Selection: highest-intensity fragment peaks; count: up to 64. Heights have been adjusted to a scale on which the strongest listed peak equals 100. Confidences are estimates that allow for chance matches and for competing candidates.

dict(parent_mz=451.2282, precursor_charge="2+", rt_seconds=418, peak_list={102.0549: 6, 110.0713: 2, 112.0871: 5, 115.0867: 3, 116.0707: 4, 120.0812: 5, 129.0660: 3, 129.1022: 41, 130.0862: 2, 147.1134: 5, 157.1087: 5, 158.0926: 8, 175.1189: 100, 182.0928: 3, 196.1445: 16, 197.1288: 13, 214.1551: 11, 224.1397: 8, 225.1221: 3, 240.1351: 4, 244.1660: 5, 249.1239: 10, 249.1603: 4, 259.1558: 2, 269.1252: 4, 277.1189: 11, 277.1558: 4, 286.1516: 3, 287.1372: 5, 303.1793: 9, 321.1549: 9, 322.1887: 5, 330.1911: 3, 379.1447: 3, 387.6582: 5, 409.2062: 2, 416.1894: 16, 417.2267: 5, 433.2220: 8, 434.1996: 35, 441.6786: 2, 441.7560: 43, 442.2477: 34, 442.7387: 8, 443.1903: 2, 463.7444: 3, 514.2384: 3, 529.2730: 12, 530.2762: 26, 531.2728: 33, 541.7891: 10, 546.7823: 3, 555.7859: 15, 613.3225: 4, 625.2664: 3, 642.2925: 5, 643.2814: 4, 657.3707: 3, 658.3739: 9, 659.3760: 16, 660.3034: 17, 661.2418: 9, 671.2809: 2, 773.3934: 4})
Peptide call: QLENNQR, 99%
Calculated monoisotopic mass: 900.4413 Da | Precursor error: +0.6 ppm | Matched intensity: 34% | Backbone bonds with an ion: 6 of 6 | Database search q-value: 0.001 | Protein: Large ribosomal subunit protein uL29 (rpmC, B2UMT1) | Measured neutral mass: 900.442 Da | Termini: one end was not made by the enzyme
Fragment annotation: immonium E at 102.0549, immonium R-NH3 at 112.0871, y(1)-H2O+ at 157.1087, y(1)-NH3+ at 158.0926, y(1)+ at 175.1189, a(2)+ at 214.1551, b(2)-H2O+ at 224.1397, b(2)-NH3+ at 225.1221, y(2)-NH3+ at 286.1516, y(2)+ at 303.1793, y(3)+ at 417.2267, y(4)-NH3+ at 514.2384, y(4)+ at 531.2728, y(5)-H2O+ at 642.2925, y(5)-NH3+ at 643.2814, y(5)+ at 660.3034, y(6)+ at 773.3934

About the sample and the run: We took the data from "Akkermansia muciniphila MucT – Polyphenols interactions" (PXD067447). Taxonomy: Akkermansia muciniphila ATCC BAA-835. The sample: strain: MucT (ATCC BAA-835); material: cells; medium: basal medium; treatment: vehicle control; time: 12 h. Proteins were proteolysed with trypsin. Spectra were acquired by HCD fragmentation; the instrument was Orbitrap Exploris 480.